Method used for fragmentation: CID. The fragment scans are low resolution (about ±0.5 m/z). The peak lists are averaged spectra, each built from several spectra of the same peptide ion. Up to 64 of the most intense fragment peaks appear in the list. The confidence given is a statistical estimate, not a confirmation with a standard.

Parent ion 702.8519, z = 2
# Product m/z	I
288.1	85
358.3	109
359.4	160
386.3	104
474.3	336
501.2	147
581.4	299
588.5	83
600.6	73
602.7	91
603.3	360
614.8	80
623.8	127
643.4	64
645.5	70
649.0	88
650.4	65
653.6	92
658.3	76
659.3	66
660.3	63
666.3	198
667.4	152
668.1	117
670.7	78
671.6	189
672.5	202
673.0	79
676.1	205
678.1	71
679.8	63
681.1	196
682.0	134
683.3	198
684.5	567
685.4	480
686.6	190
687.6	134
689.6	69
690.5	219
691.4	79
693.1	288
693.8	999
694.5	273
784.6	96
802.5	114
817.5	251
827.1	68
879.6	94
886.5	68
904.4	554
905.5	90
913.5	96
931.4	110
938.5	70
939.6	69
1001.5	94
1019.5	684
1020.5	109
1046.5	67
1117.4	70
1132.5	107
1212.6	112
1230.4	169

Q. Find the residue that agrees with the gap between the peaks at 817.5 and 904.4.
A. The match is serine (S): gap 86.9, residue mass 87.0.

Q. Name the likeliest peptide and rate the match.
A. {"GTNLDSLTEDAIR": "very strong"}

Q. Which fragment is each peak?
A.
288.1 → y2
358.3 → a4
359.4 → y3
386.3 → b4
474.3 → y4
501.2 → b5
603.3 → y5
614.8 → y11-H2O(2+)
623.8 → y11(2+)
683.3 → b7-H2O
693.8 → p-H2O(2+)
802.5 → b8
817.5 → y7
886.5 → y8-H2O
904.4 → y8
905.5 → y8+i
913.5 → b9-H2O
931.4 → b9
1001.5 → y9-H2O
1019.5 → y9
1020.5 → y9+i
1046.5 → b10
1117.4 → b11
1132.5 → y10
1212.6 → b12-H2O
1230.4 → b12

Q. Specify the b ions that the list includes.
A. b4, b5, b8, b9, b10, b11 and b12.

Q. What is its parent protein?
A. DSC E3 ubiquitin ligase complex subunit 3 (dsc3, Q9HE10), residues 162 to 174.